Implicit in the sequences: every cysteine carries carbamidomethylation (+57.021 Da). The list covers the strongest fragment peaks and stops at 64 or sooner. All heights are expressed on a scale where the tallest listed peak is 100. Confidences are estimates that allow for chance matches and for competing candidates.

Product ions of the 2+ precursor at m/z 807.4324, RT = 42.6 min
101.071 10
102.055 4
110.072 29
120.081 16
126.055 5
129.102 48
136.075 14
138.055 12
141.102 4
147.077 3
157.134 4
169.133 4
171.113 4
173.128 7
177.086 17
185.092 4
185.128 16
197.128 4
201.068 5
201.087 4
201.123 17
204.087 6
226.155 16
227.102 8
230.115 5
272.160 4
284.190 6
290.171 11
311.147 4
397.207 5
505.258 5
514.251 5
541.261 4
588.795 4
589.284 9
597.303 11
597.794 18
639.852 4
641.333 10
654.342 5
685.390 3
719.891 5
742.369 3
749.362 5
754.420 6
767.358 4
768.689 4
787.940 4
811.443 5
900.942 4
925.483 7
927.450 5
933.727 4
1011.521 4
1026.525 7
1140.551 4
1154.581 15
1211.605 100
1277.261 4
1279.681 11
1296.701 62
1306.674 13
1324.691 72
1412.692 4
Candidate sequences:
1. LAENGRLGNTQGIISA, confident
Molecular formula: C67H116N22O24
Precursor mass error: -1.9 ppm
Backbone bonds with an ion: 10 of 15
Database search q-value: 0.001
Organism: Mus musculus
Precursor neutral mass: 1612.850 Da
Order taken from the database: L1-A2, E3-R6, S15-A16
Fragment matches: 1211.605 -> b12, 1324.691 -> b13, 1296.701 -> a13, 597.794 -> b12-NH3++, 177.086 -> y2, 201.123 -> int IS, 185.128 -> b2, 1154.581 -> b11, 1306.674 -> b13-H2O, 290.171 -> y3, 597.303 -> b12-H2O++, 101.071 -> Q immonium, 641.333 -> b6, 173.128 -> int IS-CO, 925.483 -> b9, 1026.525 -> b10, 754.420 -> b7, 654.342 -> b13-NH3++, 811.443 -> b8, 505.258 -> b10-NH3++, 230.115 -> int TQ, 1412.692 -> y14-NH3, 102.055 -> E immonium, 157.134 -> a2, 201.087 -> int AE, 171.113 -> int LG, 272.160 -> y3-H2O, 742.369 -> y15-NH3++

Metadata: Source species: Mus musculus. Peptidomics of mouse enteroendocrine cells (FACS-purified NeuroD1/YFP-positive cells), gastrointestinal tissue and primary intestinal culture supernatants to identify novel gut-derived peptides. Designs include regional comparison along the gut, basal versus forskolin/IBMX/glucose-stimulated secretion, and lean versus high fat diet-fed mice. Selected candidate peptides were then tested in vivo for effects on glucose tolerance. Data were acquired on peptides that had not been treated with a protease. What were the spectra measured on? Q Exactive.